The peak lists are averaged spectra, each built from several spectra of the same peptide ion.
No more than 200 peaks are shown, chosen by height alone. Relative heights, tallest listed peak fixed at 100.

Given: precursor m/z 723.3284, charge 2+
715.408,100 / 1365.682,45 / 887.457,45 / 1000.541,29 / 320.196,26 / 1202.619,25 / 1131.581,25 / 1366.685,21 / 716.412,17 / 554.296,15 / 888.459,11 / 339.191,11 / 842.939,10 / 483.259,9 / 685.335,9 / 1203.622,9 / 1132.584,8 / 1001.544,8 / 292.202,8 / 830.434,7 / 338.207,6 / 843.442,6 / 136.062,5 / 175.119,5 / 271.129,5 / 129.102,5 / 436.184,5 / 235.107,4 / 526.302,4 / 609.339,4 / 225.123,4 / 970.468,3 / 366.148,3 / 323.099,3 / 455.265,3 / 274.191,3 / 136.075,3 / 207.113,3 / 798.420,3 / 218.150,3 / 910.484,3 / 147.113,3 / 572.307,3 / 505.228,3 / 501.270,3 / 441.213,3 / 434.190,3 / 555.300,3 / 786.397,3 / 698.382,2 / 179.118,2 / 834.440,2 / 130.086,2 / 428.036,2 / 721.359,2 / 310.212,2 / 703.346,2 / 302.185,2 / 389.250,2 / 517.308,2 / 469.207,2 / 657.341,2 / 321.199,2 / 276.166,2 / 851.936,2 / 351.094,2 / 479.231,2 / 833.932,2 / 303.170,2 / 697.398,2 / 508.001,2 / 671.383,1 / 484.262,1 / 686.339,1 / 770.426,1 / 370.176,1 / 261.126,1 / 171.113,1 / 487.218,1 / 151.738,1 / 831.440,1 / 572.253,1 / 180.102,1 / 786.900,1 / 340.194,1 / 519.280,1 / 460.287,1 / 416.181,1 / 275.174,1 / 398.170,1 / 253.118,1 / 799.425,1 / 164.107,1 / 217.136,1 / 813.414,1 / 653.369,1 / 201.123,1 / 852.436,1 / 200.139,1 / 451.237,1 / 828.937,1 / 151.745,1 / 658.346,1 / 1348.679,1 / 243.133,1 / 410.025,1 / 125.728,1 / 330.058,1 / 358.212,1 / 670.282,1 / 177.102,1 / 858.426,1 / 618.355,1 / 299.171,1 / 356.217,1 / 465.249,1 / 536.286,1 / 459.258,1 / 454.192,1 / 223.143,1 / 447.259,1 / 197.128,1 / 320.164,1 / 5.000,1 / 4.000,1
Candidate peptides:
* Y[+79.9663]AMIGDPTGALTR 99%
Monoisotopic mass: 1444.6422 Da
Annotation: 175.119 y1 +R, 276.166 y2 +T, 389.250 y3 +L, 460.287 y4 +A, 517.308 y5 +G, 618.355 y6 +T, 715.408 y7 +P, 830.434 y8 +D, 887.457 y9 +G, 1000.541 y10 +I, 1131.581 y11 +M, 1202.619 y12 +A, 697.398 y7-H2O, 698.382 y7-NH3, 813.414 y8-NH3, 171.113 int. IG, 136.075 immonium Y, 716.412 y7 13C, 831.440 y8 13C, 888.459 y9 13C, 1001.544 y10 13C, 1132.584 y11 13C, 1203.622 y12 13C

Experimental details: Taxonomy: Escherichia coli. Dissociation method: HCD.